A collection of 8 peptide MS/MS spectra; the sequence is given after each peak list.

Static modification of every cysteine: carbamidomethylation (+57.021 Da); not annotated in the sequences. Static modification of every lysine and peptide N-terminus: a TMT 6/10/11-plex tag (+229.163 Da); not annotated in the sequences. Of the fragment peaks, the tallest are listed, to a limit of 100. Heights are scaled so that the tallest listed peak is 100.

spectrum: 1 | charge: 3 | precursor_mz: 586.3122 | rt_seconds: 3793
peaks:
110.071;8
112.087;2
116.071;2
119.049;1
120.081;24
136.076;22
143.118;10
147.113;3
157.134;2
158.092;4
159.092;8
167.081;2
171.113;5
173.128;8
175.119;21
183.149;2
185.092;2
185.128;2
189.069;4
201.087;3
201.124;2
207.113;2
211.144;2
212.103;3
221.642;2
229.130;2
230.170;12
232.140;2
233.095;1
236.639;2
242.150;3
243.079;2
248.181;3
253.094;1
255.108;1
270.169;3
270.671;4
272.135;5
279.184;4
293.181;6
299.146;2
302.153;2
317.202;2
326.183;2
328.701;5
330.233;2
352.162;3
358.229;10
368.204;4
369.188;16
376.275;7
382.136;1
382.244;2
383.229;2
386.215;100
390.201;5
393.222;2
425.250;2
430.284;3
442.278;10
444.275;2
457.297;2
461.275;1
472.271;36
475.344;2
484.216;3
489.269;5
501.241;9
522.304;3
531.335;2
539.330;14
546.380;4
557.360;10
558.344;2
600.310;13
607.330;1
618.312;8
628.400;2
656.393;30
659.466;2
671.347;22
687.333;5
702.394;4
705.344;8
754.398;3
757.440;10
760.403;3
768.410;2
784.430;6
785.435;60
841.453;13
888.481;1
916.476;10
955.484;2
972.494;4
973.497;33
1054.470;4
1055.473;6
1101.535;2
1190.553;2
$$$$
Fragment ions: 175.12 (y(1) +R) | 386.22 (y(3) +PN) | 501.24 (y(4) +D) | 600.31 (y(5) +V) | 671.35 (y(6) +A) | 784.43 (y(7) +L) | 841.45 (y(8) +G) | 972.49 (y(9) +M) | 1101.54 (y(10) +E) | 358.23 (b(1) +Q) | 472.27 (b(2) +N) | 656.39 (b(4) +LA) | 785.44 (b(5) +E) | 916.48 (b(6) +M) | 973.50 (b(7) +G) | 158.09 (y(1)-NH3) | 272.14 (y(2)-NH3) | 368.20 (y(3)-H2O) | 369.19 (y(3)-NH3) | 484.22 (y(4)-NH3) | 768.41 (b(5)-NH3) | 955.48 (b(7)-H2O) | 330.23 (a(1)) | 444.28 (a(2)) | 557.36 (a(3)) | 628.40 (a(4)) | 757.44 (a(5)) | 888.48 (a(6)) | 143.12 (GL-CO internal) | 157.13 (LA-CO internal) | 171.11 (GL internal) | 185.13 (LA internal) | 189.07 (MG internal) | 201.09 (AE internal) | 212.10 (PN internal) | 242.15 (GLA internal) | 302.15 (MGL internal) | 112.09 (imm. R-NH3) | 230.17 (intact tag)
Match: QNLAEMGLAVDPNR
Confidence: 0.99
Monoisotopic mass: 1755.9141 Da | Protein: Nucleolar protein 16 (NOP16, Q9Y3C1) | Species: Homo sapiens

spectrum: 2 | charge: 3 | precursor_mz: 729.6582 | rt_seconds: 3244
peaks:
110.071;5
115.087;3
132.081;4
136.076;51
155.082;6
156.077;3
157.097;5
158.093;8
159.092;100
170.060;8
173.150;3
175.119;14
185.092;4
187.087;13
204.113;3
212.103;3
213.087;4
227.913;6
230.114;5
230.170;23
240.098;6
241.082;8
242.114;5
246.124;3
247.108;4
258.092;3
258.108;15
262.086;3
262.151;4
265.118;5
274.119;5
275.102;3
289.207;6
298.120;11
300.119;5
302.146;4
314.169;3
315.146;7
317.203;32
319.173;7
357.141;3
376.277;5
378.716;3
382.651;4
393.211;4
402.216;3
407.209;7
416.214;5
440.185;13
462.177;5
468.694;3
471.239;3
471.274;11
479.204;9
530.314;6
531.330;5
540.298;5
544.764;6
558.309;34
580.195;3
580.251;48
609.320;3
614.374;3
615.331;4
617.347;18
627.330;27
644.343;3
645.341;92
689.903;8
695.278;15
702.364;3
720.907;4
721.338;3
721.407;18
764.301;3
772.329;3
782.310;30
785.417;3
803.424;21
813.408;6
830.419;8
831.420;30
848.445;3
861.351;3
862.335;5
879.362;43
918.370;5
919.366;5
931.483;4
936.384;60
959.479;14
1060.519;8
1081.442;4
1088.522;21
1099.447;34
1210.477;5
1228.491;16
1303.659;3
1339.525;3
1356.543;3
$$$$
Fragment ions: 175.12 (y(1) +R) | 262.15 (y(2) +S) | 319.17 (y(3) +G) | 479.20 (y(4) +C) | 580.25 (y(5) +T) | 695.28 (y(6) +D) | 782.31 (y(7) +S) | 879.36 (y(8) +P) | 440.19 (y(8)²⁺) | 936.38 (y(9) +G) | 468.69 (y(9)²⁺) | 1099.45 (y(10) +Y) | 1228.49 (y(11) +E) | 1356.54 (y(12) +Q) | 317.20 (b(1) +S) | 471.27 (b(3) +PG) | 558.31 (b(4) +S) | 645.34 (b(5) +S) | 831.42 (b(6) +W) | 959.48 (b(7) +Q) | 1088.52 (b(8) +E) | 158.09 (y(1)-NH3) | 302.15 (y(3)-NH3) | 462.18 (y(4)-NH3) | 764.30 (y(7)-H2O) | 382.65 (y(7)-H2O²⁺) | 861.35 (y(8)-H2O) | 862.34 (y(8)-NH3) | 918.37 (y(9)-H2O) | 919.37 (y(9)-NH3) | 1081.44 (y(10)-H2O) | 1210.48 (y(11)-H2O) | 1339.53 (y(12)-NH3) | 540.30 (b(4)-H2O) | 627.33 (b(5)-H2O) | 813.41 (b(6)-H2O) | 289.21 (a(1)) | 530.31 (a(4)) | 617.35 (a(5)) | 803.42 (a(6)) | 931.48 (a(7)) | 155.08 (PG internal) | 157.10 (PS-CO internal) | 185.09 (PS internal) | 230.11 (QE-CO internal) | 240.10 (QE-H2O internal) | 242.11 (PGS internal) | 246.12 (SW-CO internal) | 258.11 (QE internal) | 262.09 (TC internal) | 274.12 (SW internal) | 300.12 (PSD internal) | 315.15 (WQ internal) | 357.14 (GPSD internal) | 136.08 (imm. Y) | 159.09 (imm. W) | 230.17 (intact tag)
Match: SPGSSWQEYGPSDTCGSR
Confidence: 0.99
Monoisotopic mass: 2185.9538 Da | Protein: Protein PRRC2B (PRRC2B, Q5JSZ5) | Species: Homo sapiens

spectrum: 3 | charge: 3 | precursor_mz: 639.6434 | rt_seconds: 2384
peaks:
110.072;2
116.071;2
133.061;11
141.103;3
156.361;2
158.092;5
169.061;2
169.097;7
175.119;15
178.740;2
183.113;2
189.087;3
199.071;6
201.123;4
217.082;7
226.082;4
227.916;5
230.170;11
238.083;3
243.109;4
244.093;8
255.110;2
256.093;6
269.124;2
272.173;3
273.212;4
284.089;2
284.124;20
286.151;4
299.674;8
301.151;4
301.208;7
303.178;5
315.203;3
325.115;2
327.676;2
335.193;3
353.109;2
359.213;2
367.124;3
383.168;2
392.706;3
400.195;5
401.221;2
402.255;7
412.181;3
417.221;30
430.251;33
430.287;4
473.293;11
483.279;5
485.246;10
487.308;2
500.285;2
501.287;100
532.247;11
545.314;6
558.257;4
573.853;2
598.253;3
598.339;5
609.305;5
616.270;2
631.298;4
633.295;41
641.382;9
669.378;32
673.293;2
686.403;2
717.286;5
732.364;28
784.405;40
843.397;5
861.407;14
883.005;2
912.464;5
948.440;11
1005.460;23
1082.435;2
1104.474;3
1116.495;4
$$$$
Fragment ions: 175.12 (y(1) +R) | 303.18 (y(2) +Q) | 417.22 (y(3) +N) | 532.25 (y(4) +D) | 633.30 (y(5) +T) | 732.36 (y(6) +V) | 861.41 (y(7) +E) | 948.44 (y(8) +S) | 1005.46 (y(9) +G) | 301.21 (b(1) +A) | 430.25 (b(2) +E) | 501.29 (b(3) +A) | 598.34 (b(4) +P) | 669.38 (b(5) +A) | 784.41 (b(6) +D) | 912.46 (b(7) +Q) | 158.09 (y(1)-NH3) | 286.15 (y(2)-NH3) | 400.20 (y(3)-NH3) | 616.27 (y(5)-NH3) | 843.40 (y(7)-H2O) | 1116.50 (y(10)-NH3) | 558.26 (y(10)-H2O²⁺) | 483.28 (b(3)-H2O) | 273.21 (a(1)) | 402.26 (a(2)) | 473.29 (a(3)) | 641.38 (a(5)) | 141.10 (AP-CO internal) | 169.10 (AP internal) | 183.11 (VT-H2O internal) | 189.09 (SE-CO internal) | 199.07 (SE-H2O internal) | 201.12 (VT internal) | 217.08 (SE internal) | 243.11 (NQ internal) | 244.09 (DQ internal) | 284.12 (PAD internal) | 412.18 (PADQ internal) | 230.17 (intact tag)
Match: AEAPADQGSEVTDNQR
Confidence: 0.99
Monoisotopic mass: 1915.9075 Da | Protein: Coiled-coil domain-containing protein 8 (CCDC8, Q9H0W5) | Species: Homo sapiens

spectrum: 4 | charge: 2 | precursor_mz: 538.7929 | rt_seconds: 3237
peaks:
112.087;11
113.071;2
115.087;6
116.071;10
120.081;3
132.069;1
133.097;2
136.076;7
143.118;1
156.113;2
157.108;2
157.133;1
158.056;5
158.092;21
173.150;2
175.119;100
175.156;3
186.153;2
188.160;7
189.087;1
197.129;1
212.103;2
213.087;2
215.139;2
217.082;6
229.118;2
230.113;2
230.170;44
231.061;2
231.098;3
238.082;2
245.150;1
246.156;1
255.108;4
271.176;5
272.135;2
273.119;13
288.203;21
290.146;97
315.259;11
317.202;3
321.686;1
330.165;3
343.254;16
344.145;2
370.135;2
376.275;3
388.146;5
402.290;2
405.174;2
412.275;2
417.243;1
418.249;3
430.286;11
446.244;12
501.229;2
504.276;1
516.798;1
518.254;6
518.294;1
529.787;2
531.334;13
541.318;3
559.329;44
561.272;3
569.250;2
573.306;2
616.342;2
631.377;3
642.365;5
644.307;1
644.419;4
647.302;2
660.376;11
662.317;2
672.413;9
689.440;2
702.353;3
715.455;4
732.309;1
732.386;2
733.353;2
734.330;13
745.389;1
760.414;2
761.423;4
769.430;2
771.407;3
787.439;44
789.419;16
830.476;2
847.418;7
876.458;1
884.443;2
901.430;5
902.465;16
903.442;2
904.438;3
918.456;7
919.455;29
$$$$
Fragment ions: 175.12 (y(1) +R) | 290.15 (y(2) +D) | 405.17 (y(3) +D) | 518.25 (y(4) +L) | 647.30 (y(5) +E) | 734.33 (y(6) +S) | 343.25 (b(1) +L) | 430.29 (b(2) +S) | 559.33 (b(3) +E) | 672.41 (b(4) +L) | 787.44 (b(5) +D) | 902.47 (b(6) +D) | 157.11 (y(1)-H2O) | 158.09 (y(1)-NH3) | 272.14 (y(2)-H2O) | 273.12 (y(2)-NH3) | 388.15 (y(3)-NH3) | 501.23 (y(4)-NH3) | 412.28 (b(2)-H2O) | 541.32 (b(3)-H2O) | 769.43 (b(5)-H2O) | 315.26 (a(1)) | 402.29 (a(2)) | 531.33 (a(3)) | 644.42 (a(4)) | 529.79 (parent-H2O²⁺) | 189.09 (SE-CO internal) | 217.08 (SE internal) | 229.12 (LD internal) | 231.06 (DD internal) | 330.17 (SEL internal) | 344.15 (LDD internal) | 112.09 (imm. R-NH3) | 230.17 (intact tag)
Match: LSELDDR
Confidence: 0.99
Monoisotopic mass: 1075.5712 Da

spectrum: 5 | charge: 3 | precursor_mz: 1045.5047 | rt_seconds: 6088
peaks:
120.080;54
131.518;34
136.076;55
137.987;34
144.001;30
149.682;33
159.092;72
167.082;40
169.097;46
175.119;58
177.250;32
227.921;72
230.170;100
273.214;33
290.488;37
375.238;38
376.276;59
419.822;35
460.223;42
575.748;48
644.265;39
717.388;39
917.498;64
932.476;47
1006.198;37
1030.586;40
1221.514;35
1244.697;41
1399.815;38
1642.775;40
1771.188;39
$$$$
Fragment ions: 175.12 (y(1) +R) | 375.24 (y(3) +LS) | 717.39 (y(6) +LND) | 917.50 (y(8) +SL) | 1030.59 (y(9) +L) | 1244.70 (y(11) +DV) | 1221.51 (b(9)) | 273.21 (a(1)) | 230.17 (intact tag)
Match: ATECCGNQAAGNDALQDVLSLLNDLSR
Confidence: 0.90
Monoisotopic mass: 3133.4971 Da | Protein: Probable E3 ubiquitin-protein ligase HECTD4 (HECTD4, Q9Y4D8) | Species: Homo sapiens

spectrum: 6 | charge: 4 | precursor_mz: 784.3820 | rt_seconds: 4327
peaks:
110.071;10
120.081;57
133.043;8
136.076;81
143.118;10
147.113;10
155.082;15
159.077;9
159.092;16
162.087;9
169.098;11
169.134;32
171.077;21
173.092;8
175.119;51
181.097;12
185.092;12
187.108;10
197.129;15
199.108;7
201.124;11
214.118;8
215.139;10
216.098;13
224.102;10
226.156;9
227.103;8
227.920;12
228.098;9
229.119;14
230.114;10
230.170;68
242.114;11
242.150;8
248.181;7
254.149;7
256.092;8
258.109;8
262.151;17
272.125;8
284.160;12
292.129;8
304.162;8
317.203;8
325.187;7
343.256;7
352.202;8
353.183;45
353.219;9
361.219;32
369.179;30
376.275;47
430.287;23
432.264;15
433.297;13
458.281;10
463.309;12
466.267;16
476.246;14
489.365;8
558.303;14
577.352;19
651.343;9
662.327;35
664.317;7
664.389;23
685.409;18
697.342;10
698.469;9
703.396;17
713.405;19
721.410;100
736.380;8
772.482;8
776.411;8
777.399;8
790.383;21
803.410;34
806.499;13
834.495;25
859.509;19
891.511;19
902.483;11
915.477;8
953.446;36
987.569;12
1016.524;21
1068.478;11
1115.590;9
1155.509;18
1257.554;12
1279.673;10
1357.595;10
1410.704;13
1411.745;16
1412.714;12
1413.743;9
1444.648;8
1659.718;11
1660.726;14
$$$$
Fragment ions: 175.12 (y(1) +R) | 262.15 (y(2) +S) | 361.22 (y(3) +V) | 476.25 (y(4) +D) | 662.33 (y(5) +W) | 790.38 (y(6) +Q) | 953.45 (y(7) +Y) | 1068.48 (y(8) +D) | 1155.51 (y(9) +S) | 1357.60 (y(11) +TT) | 1444.65 (y(12) +S) | 1659.72 (y(14) +SQ) | 317.20 (b(1) +S) | 430.29 (b(2) +I) | 577.35 (b(3) +F) | 664.39 (b(4) +S) | 721.41 (b(5) +G) | 834.50 (b(6) +I) | 891.51 (b(7) +G) | 1279.67 (b(11)) | 230.11 (y(4)-NH3²⁺) | 703.40 (b(5)-H2O) | 806.50 (a(6)) | 155.08 (TA-H2O internal) | 169.10 (VS-H2O internal) | 169.13 (PV-CO internal) | 173.09 (TA internal) | 187.11 (VS internal) | 197.13 (PV internal) | 199.11 (EP-CO internal) | 216.10 (SQ internal) | 227.10 (EP internal) | 284.16 (PVS internal) | 292.13 (YQ internal) | 120.08 (imm. F) | 136.08 (imm. Y) | 159.09 (imm. W) | 230.17 (intact tag) | 1660.73 (y(14) isotope)
Match: SIFSGIGSTAEPVSQSTTSDYQWDVSR
Confidence: 0.99
Monoisotopic mass: 3133.5043 Da | Protein: Protein LYRIC (MTDH, Q86UE4) | Species: Homo sapiens

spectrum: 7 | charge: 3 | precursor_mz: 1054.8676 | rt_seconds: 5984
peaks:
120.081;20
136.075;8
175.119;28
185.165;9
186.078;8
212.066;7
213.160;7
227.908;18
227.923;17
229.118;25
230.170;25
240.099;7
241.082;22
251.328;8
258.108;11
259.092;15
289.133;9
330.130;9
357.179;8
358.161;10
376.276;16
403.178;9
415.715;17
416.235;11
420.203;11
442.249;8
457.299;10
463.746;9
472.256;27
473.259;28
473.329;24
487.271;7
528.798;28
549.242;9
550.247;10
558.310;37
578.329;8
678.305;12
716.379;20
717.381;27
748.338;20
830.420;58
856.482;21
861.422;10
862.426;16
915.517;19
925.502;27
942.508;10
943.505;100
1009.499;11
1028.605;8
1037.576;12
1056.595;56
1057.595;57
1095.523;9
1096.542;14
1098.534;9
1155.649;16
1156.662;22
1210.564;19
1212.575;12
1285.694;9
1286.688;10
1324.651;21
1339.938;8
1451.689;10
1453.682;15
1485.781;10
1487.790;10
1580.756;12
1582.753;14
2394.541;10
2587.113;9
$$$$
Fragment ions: 175.12 (y(1) +R) | 420.20 (y(3) +NM) | 549.24 (y(4) +E) | 748.34 (y(6) +AQ) | 861.42 (y(7) +L) | 1095.52 (y(9) +SF) | 1451.69 (y(12) +ELN) | 457.30 (b(2) +LN) | 716.38 (b(5) +SGD) | 830.42 (b(6) +N) | 943.51 (b(7) +L) | 1056.60 (b(8) +I) | 1155.65 (b(9) +V) | 289.13 (y(2)-NH3) | 403.18 (y(3)-NH3) | 925.50 (b(7)-H2O) | 330.13 (EEA internal) | 357.18 (VQE internal) | 358.16 (VEE internal) | 120.08 (imm. F) | 230.17 (intact tag) | 1057.60 (b(8) isotope) | 1156.66 (b(9) isotope)
Match: LNSGDNLIVEEAVQELNSFLAQENMR
Confidence: 0.99
Monoisotopic mass: 3161.5866 Da | Protein: E3 ubiquitin-protein ligase BRE1A (RNF20, Q5VTR2) | Species: Homo sapiens

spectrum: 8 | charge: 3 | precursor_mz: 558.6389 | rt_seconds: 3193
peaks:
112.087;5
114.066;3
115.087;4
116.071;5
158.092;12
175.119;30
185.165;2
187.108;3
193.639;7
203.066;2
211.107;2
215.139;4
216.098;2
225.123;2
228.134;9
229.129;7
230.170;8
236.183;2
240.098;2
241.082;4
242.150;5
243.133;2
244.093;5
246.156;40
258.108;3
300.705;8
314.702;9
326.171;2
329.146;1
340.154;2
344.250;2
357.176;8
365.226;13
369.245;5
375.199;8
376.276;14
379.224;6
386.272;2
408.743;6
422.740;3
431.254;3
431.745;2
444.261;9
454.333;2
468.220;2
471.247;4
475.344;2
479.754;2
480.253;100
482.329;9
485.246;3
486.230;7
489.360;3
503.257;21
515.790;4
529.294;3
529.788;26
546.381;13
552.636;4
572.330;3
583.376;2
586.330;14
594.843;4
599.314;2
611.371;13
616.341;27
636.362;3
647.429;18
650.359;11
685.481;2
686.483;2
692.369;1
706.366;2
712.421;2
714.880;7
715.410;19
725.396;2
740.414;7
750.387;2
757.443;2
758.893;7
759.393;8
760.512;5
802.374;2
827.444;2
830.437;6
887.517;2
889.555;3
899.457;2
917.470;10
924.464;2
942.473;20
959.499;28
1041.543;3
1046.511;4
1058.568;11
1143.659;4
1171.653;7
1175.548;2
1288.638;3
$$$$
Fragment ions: 175.12 (y(1) +R) | 246.16 (y(2) +A) | 375.20 (y(3) +E) | 503.26 (y(4) +Q) | 616.34 (y(5) +L) | 715.41 (y(6) +V) | 830.44 (y(7) +D) | 917.47 (y(8) +S) | 1046.51 (y(9) +E) | 1175.55 (y(10) +E) | 1288.64 (y(11) +L) | 386.27 (b(1) +R) | 193.64 (b(1)²⁺) | 314.70 (b(3)²⁺ +LE) | 757.44 (b(4) +E) | 379.22 (b(4)²⁺) | 422.74 (b(5)²⁺ +S) | 959.50 (b(6) +D) | 480.25 (b(6)²⁺) | 1058.57 (b(7) +V) | 529.79 (b(7)²⁺) | 1171.65 (b(8) +L) | 586.33 (b(8)²⁺) | 650.36 (b(9)²⁺ +Q) | 714.88 (b(10)²⁺ +E) | 158.09 (y(1)-NH3) | 229.13 (y(2)-NH3) | 485.25 (y(4)-H2O) | 486.23 (y(4)-NH3) | 599.31 (y(5)-NH3) | 899.46 (y(8)-H2O) | 482.33 (b(2)-NH3) | 611.37 (b(3)-NH3) | 740.41 (b(4)-NH3) | 827.44 (b(5)-NH3) | 942.47 (b(6)-NH3) | 471.25 (b(6)-H2O²⁺) | 1041.54 (b(7)-NH3) | 706.37 (b(10)-NH3²⁺) | 1143.66 (a(8)) | 552.64 (parent-H2O³⁺) | 203.07 (SD internal) | 215.14 (LE-CO internal) | 225.12 (LE-H2O internal) | 240.10 (QE-H2O internal) | 242.15 (LQ internal) | 243.13 (LE internal) | 258.11 (QE internal) | 329.15 (QEA internal) | 112.09 (imm. R-NH3) | 230.17 (intact tag)
Match: RLEESDVLQEAR
Confidence: 0.99
Monoisotopic mass: 1672.8947 Da | Protein: Mitochondrial import inner membrane translocase subunit TIM44 (TIMM44, O43615) | Species: Homo sapiens

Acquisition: The sample originates from Homo sapiens. Sample conditions: strain: HEK293; material: cell lysate; treatment: anti-myc co-immunoprecipitation (PMP22 bait); extract: anti-myc immunoprecipitate; method: TMT 6-plex, MudPIT LC-MS/MS. The digesting enzyme was trypsin. The spectra were recorded with HCD fragmentation.